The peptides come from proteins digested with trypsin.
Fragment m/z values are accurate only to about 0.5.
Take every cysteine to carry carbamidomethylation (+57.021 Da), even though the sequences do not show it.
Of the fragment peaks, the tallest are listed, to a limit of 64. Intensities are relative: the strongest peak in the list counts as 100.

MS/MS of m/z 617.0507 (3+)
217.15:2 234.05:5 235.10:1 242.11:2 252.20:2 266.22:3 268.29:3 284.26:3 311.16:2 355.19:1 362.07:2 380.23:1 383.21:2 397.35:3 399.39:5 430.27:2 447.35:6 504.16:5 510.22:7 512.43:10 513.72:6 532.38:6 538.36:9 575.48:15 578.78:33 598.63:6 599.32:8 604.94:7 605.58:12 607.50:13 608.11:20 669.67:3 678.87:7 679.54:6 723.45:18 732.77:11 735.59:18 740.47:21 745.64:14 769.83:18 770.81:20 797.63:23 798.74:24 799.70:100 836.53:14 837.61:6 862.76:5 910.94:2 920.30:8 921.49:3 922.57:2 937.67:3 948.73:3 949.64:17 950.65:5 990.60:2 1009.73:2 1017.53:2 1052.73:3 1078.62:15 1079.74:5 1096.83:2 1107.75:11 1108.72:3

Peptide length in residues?
Residue count: 17.

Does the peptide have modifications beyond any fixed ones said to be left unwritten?
Yes, as follows: a heavy SILAC label on K2, a heavy SILAC label on K7 and a heavy SILAC label on K17.

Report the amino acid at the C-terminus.
Lysine, symbol K.

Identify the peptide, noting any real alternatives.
{"DK[Label:13C(6)15N(2)]GAIIK[Label:13C(6)15N(2)]PNVPVIYAVK[Label:13C(6)15N(2)]": 0.99}

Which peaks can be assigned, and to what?
234.05 is b2-H2O; 252.20 is b2; 380.23 is b4; 399.39 is y7++; 575.48 is b11++; 578.78 is y16+++; 678.87 is y12++; 735.59 is y13++; 770.81 is y14++; 797.63 is y7; 798.74 is b15++; 799.70 is y15++; 1052.73 is b10; 1107.75 is y10; 1108.72 is y10 iso1

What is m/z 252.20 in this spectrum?
The peak at m/z 252.20 belongs to b2, i.e. the first 2 residues (DK), charge 1+.

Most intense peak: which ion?
At m/z 799.70: y15++, corresponding to the last 15 residues (GAIIKPNVPVIYAVK), charge 2+.

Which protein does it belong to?
Dihydrofolate synthase/folylpolyglutamate synthase (folC, A0A0H3KD82), residues 185 to 201.

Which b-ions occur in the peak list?
b2, b4, b10, b11 and b15.